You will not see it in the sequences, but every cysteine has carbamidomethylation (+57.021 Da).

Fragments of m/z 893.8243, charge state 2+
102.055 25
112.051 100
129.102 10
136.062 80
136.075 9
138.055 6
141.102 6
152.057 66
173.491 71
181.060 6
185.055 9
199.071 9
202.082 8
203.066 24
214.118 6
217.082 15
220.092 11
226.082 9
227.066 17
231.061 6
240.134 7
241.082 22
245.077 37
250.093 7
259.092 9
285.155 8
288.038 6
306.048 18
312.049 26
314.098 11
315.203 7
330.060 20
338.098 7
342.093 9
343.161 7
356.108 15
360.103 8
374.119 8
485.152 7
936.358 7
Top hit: LGGDEDGYEEEEDENS
Probability correct: 0.60
Assignments: 102.06: imm. E, 136.08: imm. Y, 202.08: y2-H2O, 203.07: y2-NH3, 220.09: y2, 343.16: b4, 936.36: b9

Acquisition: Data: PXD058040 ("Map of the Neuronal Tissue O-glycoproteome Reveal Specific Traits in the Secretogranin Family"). In terms of species, the sample is from Homo sapiens. The protein sample was treated with trypsin for digestion. Setup: Orbitrap Fusion, HCD.